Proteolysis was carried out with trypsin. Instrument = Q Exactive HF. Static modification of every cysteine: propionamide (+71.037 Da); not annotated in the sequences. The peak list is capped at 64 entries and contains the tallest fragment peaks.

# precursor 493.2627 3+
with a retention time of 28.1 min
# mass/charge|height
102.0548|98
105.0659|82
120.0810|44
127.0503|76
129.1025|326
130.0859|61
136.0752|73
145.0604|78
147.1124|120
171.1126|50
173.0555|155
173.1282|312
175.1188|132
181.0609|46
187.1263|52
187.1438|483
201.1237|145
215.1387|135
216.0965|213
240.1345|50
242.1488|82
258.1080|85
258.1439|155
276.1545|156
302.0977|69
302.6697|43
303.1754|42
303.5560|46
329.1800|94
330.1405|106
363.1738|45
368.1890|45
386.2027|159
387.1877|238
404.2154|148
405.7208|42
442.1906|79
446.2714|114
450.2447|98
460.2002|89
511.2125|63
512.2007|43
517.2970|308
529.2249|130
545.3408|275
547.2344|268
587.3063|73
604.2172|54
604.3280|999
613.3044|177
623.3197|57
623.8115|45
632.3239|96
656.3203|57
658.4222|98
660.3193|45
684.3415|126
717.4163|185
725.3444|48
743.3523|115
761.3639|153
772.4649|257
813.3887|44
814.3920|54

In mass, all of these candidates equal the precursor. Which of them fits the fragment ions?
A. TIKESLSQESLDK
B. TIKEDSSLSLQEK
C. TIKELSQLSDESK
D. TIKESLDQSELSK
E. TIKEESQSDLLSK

Chosen: B (TIKEDSSLSLQEK). Ion types: b and y; matched: 3 for A, 11 for B, 3 for C, 3 for D and 3 for E.

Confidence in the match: 99%
Fragment annotation:
imm. E	102.0548
y1-H2O	129.1025
y1-NH3	130.0859
y1	147.1124
internal SL-CO	173.1282
a2	187.1438
internal SL	201.1237
b2	215.1387
internal LQ	242.1488
internal QE	258.1080
y2-H2O	258.1439
y2	276.1545
y5^2	302.6697
internal SLQ	329.1800
y3-H2O	386.2027
y3-NH3	387.1877
y3	404.2154
internal KEDS	460.2002
y4	517.2970
b5	587.3063
y5	604.3280
y11-H2O^2	623.3197
y11-NH3^2	623.8115
y11^2	632.3239
b6-H2O	656.3203
y6	717.4163
b7-H2O	743.3523
b7	761.3639